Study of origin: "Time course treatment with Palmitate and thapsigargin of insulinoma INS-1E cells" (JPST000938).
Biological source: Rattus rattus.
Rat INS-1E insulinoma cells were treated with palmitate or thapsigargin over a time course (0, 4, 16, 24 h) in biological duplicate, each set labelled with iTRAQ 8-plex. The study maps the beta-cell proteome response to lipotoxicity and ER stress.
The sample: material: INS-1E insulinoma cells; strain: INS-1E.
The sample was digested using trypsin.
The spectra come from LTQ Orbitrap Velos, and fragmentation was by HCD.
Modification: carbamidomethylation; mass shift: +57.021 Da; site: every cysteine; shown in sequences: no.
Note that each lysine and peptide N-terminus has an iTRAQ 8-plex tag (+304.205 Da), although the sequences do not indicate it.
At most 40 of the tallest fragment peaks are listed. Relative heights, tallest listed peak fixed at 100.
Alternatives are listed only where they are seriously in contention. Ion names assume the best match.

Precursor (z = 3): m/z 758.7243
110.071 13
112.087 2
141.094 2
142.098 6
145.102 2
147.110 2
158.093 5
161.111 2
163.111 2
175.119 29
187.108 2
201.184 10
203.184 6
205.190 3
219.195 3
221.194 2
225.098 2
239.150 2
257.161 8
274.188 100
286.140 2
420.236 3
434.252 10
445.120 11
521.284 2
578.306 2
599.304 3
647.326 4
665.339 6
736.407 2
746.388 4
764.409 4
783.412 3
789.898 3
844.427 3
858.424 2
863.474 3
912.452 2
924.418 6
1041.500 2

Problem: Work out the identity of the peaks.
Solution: 110.071 is imm(H), 112.087 is imm(R-NH3), 158.093 is y(1)-NH3, 175.119 is y(1), 187.108 is int. SV, 225.098 is int. SH, 257.161 is y(2)-NH3, 274.188 is y(2), 286.140 is int. VAD, 434.252 is b(1), 521.284 is b(2), 578.306 is b(3), 599.304 is y(10)^2, 647.326 is b(4)-H2O, 665.339 is b(4), 736.407 is a(5), 746.388 is b(11)^2, 764.409 is b(5), 783.412 is y(7), 789.898 is b(12)^2, 858.424 is b(13)^2, 863.474 is b(6), 912.452 is y(8), 1041.500 is y(9)

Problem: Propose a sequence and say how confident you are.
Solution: ESGSVVVDREESHVADVR
Confidence in the match: confident

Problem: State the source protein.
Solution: MIA SH3 domain ER export factor 3 (Mia3, A0ABK0LMS4, Rattus norvegicus), residues 790 to 807 (shared; other genes: 1).

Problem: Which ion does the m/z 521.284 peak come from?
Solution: Ion b(2) is the peak at m/z 521.284: the first 2 residues (ES), charge 1+.

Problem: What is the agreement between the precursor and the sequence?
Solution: Calculated m/z 758.7258 implies an error of -1.9 ppm.

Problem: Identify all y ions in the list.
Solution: y1, y2, y7, y8, y9 and y10.